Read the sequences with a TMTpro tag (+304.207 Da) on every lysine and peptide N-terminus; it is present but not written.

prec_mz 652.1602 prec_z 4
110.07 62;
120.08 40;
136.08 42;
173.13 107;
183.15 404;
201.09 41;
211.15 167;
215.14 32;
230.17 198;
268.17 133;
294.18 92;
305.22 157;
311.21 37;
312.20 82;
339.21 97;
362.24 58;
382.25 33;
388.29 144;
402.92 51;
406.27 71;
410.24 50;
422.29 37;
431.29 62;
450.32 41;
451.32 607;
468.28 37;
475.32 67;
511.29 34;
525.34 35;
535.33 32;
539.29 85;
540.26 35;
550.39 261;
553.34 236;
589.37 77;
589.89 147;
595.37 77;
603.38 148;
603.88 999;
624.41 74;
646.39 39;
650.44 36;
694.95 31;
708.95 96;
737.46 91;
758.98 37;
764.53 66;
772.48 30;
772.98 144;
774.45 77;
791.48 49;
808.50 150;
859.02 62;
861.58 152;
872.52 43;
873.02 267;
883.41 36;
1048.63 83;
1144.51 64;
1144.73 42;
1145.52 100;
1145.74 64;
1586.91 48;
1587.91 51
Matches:
1. GLNGQKPLGAAEPITVK - 0.99
Molecular formula: C99[13C]21H204N24[15N]6O32
Precursor mass error: +12.7 ppm
Bond coverage: 14 of 16
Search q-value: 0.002
From protein: ELAV-like protein 3 (Elavl3, Q60900)
Protein positions: 185-201
Protein's organism: Mus musculus
Stretches of unproven order: P7-L8, I14-T15
Fragment matches: {"PL-CO internal": 183.15, "AE internal": 201.09, "PL internal": 211.15, "IT internal": 215.14, "PLG internal": 268.17, "PIT-H2O internal": 294.18, "tag ion": 305.22, "PIT internal": 312.20, "PLGA internal": 339.21, "b1+": 362.24, "PLGAA internal": 410.24, "y5-H2O++": 422.29, "y5++": 431.29, "y1+": 451.32, "b2+": 475.32, "PLGAAE internal": 539.29, "y2+": 550.39, "b3+": 589.37, "y9++": 595.37, "b6++": 603.88, "b4+": 646.39, "b8++": 708.95, "b9++": 737.46, "y4+": 764.53, "b10++": 772.98, "b5+": 774.45, "b11++": 808.50, "y5+": 861.58, "b12++": 873.02}

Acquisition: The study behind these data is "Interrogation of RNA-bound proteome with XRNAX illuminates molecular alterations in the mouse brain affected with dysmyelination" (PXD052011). Organism: Mus musculus. The proteins had been digested by trypsin. The fragmentation method was HCD, and the measurements were made on Q Exactive HF-X.